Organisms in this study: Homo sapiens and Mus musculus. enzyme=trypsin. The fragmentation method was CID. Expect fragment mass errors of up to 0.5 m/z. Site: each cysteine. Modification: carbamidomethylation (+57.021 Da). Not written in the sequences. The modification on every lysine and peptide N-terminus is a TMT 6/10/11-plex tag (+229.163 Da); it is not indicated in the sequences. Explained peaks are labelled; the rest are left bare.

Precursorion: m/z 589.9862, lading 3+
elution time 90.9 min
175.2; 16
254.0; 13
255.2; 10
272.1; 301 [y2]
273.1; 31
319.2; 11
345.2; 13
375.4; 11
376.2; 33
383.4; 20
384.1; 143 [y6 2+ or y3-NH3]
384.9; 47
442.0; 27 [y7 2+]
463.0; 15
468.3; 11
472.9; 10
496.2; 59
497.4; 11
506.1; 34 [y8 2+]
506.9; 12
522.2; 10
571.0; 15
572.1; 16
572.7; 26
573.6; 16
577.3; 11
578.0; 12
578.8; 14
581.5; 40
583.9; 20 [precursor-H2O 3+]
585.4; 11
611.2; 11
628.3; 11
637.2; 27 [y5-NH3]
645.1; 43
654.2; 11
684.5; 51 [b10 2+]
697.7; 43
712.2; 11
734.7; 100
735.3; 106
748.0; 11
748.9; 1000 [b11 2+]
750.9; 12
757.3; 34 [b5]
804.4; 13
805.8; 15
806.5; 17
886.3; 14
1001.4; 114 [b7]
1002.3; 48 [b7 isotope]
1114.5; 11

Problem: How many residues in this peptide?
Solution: The peptide has 13 residues.

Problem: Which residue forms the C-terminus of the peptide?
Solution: Arginine (R).

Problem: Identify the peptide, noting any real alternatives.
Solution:
1. DLLGEEDIPREPR: 99%

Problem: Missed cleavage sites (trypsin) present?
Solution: Missed sites: 1, after R10.

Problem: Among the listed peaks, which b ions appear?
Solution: b5, b7, b10 and b11.

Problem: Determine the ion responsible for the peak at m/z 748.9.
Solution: m/z 748.9 is b11 2+: the first 11 residues (DLLGEEDIPRE), charge 2+.